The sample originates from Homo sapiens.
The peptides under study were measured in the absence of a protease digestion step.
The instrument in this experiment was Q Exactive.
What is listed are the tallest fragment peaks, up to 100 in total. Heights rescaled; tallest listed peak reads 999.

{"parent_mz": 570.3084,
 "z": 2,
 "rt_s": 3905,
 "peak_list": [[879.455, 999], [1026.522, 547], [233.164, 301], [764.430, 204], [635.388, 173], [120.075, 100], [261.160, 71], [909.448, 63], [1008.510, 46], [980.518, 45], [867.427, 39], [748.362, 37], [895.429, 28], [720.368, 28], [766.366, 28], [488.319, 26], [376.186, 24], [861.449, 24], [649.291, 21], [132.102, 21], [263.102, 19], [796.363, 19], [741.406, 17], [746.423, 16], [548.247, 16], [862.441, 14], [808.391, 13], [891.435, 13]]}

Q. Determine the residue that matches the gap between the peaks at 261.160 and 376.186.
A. gap=115.026; residue=aspartate (D); residue mass=115.027

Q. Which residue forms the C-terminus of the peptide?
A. Leucine or isoleucine, i.e. L/I.

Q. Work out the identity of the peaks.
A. y(1) +L 132.10, y(4) +RTV 488.32, y(5) +F 635.39, y(6) +E 764.43, y(7) +D 879.46, y(8) +F 1026.52, b(2) +IF 261.16, b(3) +D 376.19, b(6) +EFR 808.39, b(7) +T 909.45, b(8) +V 1008.51, y(6)-H2O 746.42, y(7)-H2O 861.45, b(7)-H2O 891.44, a(2) 233.16, a(8) 980.52, int FD 263.10, int DEFR 548.25

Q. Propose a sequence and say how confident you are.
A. IFDEFRTVL (99%)

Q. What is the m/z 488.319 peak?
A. The signal at m/z 488.319 is annotated y(4): the last 4 residues (RTVL), charge 1+.